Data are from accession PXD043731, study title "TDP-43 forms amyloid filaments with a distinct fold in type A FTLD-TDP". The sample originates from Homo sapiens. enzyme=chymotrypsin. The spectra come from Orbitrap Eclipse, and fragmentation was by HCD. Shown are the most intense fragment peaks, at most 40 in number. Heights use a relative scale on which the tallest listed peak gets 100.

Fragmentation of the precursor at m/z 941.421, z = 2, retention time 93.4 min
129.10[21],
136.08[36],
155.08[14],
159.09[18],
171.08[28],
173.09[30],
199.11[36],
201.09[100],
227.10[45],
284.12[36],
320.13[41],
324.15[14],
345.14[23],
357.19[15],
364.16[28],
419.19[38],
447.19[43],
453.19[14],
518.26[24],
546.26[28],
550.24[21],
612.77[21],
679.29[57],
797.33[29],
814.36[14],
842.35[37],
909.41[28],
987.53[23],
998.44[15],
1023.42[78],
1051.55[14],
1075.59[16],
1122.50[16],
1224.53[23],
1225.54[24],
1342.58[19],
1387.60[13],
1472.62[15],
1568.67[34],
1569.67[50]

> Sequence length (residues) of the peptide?
It has 15 residues.

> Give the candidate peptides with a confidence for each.
AEIPEGYVPEHWEYY, probability 0.99

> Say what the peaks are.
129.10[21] unassigned,
136.08[36] Imm-Y,
155.08[14] unassigned,
159.09[18] Imm-W,
171.08[28] unassigned,
173.09[30] a2,
199.11[36] unassigned,
201.09[100] b2,
227.10[45] unassigned,
284.12[36] PEG internal,
320.13[41] unassigned,
324.15[14] unassigned,
345.14[23] y2,
357.19[15] unassigned,
364.16[28] PEH internal,
419.19[38] unassigned,
447.19[43] PEGY internal,
453.19[14] EHW internal,
518.26[24] unassigned,
546.26[28] PEGYV internal,
550.24[21] PEHW internal,
612.77[21] unassigned,
679.29[57] PEHWE internal,
797.33[29] y5,
814.36[14] unassigned,
842.35[37] PEHWEY internal,
909.41[28] unassigned,
987.53[23] unassigned,
998.44[15] unassigned,
1023.42[78] y7,
1051.55[14] unassigned,
1075.59[16] unassigned,
1122.50[16] y8,
1224.53[23] unassigned,
1225.54[24] unassigned,
1342.58[19] y10,
1387.60[13] unassigned,
1472.62[15] unassigned,
1568.67[34] y12,
1569.67[50] y12 isotope

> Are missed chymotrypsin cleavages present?
Cleavage was missed after Y7, W12 and Y14, for a total of 3.

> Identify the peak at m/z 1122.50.
m/z: 1122.50 | Ion: y8 | Description: the last 8 residues (VPEHWEYY), charge 1+